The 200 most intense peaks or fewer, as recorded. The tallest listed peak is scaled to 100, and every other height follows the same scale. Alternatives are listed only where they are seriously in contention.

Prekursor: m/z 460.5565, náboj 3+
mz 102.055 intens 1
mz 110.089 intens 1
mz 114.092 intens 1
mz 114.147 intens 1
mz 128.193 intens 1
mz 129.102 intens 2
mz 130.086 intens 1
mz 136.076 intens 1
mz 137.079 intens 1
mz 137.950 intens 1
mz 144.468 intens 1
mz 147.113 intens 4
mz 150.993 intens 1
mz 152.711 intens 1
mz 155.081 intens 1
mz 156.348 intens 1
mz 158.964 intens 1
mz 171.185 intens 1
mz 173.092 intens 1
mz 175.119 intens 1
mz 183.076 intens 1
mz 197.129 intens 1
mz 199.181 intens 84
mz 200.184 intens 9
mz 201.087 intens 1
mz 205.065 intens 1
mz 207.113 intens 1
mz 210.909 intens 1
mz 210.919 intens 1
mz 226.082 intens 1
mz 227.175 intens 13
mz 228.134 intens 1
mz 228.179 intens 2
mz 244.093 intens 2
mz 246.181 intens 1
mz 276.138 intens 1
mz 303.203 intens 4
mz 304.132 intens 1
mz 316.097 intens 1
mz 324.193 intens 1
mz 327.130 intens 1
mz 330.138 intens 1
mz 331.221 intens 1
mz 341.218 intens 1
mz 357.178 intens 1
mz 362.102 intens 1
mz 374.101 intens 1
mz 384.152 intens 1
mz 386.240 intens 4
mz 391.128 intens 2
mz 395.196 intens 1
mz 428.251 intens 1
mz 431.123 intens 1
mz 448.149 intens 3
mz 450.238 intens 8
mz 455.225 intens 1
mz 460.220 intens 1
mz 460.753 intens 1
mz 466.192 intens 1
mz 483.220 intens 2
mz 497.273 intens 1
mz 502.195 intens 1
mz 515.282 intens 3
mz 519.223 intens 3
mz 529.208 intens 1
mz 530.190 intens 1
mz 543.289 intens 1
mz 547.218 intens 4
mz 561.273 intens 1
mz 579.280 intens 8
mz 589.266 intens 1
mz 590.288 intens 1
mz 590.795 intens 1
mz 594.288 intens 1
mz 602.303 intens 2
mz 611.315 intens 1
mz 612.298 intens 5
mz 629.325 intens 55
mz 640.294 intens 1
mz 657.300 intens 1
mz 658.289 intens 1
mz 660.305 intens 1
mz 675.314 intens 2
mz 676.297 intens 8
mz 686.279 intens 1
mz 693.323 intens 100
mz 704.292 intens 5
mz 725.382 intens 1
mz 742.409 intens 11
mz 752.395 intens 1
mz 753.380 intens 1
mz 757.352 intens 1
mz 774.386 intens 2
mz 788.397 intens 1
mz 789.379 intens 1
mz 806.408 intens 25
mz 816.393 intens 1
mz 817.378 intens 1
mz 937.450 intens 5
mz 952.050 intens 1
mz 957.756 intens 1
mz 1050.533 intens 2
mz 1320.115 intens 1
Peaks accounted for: y1 +R = 175.119, y2 +R = 331.221, y6 = 774.386, y7 +Y = 937.450, y8 +L = 1050.533, y9^2 +E = 590.288, b2 +EA = 201.087, y6-NH3 = 757.352, b2-H2O = 183.076, a1 = 102.055, a2 = 173.092, Y immonium = 136.076, Y immonium+i = 137.079
Call: EAELYAEQDRR
Certainty: 0.90
Mods: none | Precursor error: -0.0 ppm | Share of listed intensity explained: 4% | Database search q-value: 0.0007 | Protein: Chaperone protein DnaK (dnaK, A0A2K5ANM8) | Taxon: Candidatus Nitrosocaldus | Measured neutral mass: 1378.648 Da | Order not fixed by the main ion series: E1-A2, A6-D9

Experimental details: The sample originates from Candidatus Nitrosocaldus cavascurensis. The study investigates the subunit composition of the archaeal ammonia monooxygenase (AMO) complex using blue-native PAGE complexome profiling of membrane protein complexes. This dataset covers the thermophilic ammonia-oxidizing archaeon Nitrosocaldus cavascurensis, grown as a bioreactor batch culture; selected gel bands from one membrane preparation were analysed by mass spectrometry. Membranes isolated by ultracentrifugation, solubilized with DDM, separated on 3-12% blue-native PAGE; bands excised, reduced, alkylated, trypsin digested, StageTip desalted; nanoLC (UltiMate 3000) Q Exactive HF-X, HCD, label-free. Conditions of this sample: material: cell membrane fraction; medium: freshwater medium with 1 mM ammonium chloride and 1 mM pyruvate; setting: bioreactor batch culture at 68 °C, pH 7.0; extract: n-dodecyl-beta-D-maltoside solubilized membrane proteins, blue-native PAGE gel bands. Digest: trypsin. Where isotope peaks gave a fragment's charge, it was converted to its singly charged m/z.